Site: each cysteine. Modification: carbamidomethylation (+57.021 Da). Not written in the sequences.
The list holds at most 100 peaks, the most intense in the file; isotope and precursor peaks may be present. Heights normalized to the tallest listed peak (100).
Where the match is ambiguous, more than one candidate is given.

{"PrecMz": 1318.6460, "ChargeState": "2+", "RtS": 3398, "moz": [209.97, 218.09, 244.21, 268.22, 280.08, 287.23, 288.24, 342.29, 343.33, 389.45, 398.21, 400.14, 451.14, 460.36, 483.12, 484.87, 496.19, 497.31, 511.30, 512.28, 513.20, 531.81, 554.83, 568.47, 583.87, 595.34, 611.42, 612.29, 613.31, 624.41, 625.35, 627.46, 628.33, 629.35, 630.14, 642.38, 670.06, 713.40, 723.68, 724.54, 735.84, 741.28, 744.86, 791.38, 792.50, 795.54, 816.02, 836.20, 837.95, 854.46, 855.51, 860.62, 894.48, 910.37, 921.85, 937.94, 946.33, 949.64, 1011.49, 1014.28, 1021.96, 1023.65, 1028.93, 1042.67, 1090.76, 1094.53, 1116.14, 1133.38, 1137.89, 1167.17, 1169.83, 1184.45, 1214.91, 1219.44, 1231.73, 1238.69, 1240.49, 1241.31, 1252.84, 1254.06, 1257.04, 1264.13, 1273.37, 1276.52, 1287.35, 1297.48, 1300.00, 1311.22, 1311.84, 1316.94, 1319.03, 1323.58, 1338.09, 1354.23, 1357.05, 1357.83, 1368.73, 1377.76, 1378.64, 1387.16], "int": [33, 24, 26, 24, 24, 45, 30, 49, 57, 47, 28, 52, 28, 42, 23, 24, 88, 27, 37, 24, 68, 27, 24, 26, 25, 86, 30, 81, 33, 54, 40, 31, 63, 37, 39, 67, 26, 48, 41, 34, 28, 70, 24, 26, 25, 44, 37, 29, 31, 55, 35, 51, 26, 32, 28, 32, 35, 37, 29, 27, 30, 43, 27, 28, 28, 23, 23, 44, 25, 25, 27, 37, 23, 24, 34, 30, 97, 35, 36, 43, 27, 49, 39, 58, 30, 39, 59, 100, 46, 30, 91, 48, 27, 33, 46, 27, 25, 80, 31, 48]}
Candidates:
- GNDLLVEIWQDYTTQEEAAAKAK(carb) | 0.75
- GNDLLVEIWQDYTTQEEAAAK(carb)AK | 0.15
Protein: Myosin-4 (unc-54, P02566)
Protein positions: 614-636
Species: Caenorhabditis elegans
Precursor neutral mass: 2635.277 Da
What each peak is for the first candidate: 460.36: y4, 400.14: b4, 513.20: b5, 612.29: b6, 741.28: b7, 854.46: b8, 496.19: b5-NH3, 497.31: b5-NH3 M+1, 613.31: b6 M+1, 855.51: b8 M+1

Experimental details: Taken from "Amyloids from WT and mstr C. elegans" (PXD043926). This one is from Caenorhabditis elegans. The sample: strain: N2; genotype: wild type; material: whole worms; time: young adult; extract: amyloid enrichment (water-recovered, NaCl-precipitated insoluble fraction). Digestion was done with trypsin. Setup: Orbitrap Fusion Lumos, HCD. Fragment masses are of low resolution, good to about 0.5 m/z.